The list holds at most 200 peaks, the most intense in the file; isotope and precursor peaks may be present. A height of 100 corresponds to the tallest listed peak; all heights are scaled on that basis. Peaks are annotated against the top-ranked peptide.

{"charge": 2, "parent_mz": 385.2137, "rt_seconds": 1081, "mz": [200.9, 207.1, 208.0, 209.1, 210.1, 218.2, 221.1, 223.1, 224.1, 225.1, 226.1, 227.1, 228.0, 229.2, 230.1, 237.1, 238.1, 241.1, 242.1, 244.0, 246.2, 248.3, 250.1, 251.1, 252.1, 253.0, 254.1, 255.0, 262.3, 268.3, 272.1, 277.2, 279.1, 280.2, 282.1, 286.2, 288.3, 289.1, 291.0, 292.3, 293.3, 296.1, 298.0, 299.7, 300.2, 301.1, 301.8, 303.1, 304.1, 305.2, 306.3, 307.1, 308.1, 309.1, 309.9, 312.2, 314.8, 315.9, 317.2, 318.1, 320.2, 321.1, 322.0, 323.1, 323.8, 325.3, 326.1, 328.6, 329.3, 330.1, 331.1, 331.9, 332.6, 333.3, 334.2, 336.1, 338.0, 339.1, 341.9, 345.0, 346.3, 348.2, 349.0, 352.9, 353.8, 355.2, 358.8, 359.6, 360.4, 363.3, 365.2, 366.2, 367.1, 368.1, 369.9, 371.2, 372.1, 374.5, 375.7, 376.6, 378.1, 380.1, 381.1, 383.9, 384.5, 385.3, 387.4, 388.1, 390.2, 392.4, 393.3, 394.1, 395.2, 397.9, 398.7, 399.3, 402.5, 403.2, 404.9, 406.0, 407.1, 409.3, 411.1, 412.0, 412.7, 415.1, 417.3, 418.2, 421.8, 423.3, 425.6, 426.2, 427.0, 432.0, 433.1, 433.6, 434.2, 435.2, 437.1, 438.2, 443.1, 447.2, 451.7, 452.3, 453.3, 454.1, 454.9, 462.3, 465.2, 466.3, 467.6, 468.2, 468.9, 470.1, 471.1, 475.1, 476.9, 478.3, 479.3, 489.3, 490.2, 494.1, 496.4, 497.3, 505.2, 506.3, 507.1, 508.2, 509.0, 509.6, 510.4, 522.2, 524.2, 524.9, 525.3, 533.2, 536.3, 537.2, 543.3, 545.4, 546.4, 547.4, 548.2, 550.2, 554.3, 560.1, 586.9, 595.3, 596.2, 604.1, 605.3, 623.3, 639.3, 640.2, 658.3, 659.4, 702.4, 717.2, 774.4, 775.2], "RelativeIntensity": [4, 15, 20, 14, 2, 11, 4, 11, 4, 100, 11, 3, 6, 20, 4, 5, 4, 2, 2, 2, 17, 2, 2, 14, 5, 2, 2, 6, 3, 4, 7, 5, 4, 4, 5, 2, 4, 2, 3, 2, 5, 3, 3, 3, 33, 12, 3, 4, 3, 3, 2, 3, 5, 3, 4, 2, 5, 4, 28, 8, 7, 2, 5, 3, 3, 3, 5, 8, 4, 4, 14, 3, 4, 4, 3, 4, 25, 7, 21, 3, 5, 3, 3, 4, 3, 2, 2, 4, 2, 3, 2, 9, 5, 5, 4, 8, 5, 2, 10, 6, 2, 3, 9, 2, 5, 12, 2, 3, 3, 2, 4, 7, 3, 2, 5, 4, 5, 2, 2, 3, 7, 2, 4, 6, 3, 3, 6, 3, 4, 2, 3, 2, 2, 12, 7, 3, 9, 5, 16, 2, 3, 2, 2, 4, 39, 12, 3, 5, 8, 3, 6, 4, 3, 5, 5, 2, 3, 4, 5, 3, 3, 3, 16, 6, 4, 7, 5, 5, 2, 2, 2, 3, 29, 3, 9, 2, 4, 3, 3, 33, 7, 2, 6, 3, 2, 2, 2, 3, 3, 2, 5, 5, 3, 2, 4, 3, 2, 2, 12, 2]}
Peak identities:
b2-H2O	207.1
b2-NH3	208.0
b2	225.1
y2-NH3	229.2
y2	246.2
y3-NH3	300.2
y3	317.2
b3	338.0
b4	453.3
b4 iso1	454.1
b5	524.2
y5	545.4
y5 iso1	546.4
b6	595.3
Proposed sequence: (pyro)-QILDAAR
Confidence: 98%
Modifications: cyclisation to pyroglutamate on the N-terminus
Precursor error: -0.2 ppm
Cleavages seen: 5 of 6
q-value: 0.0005
Taxon: Arabidopsis thaliana
Measured neutral mass: 768.413 Da
Order not shown by the fragments: Q1-I2

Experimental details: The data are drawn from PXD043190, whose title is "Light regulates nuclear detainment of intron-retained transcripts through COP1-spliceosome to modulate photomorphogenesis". Organism of origin: Arabidopsis thaliana. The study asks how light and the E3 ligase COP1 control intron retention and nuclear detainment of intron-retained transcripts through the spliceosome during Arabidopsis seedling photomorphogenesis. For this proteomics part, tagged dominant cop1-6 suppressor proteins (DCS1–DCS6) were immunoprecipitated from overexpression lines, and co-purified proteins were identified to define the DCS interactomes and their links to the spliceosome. Conditions of this sample: genotype: DCS5 overexpression (YFP tag); treatment: immunoprecipitation bait DCS5 (YFP tag). The proteins had been digested by trypsin. Instrument = Orbitrap Fusion; fragmentation = HCD. Fragment m/z values are accurate only to about 0.5.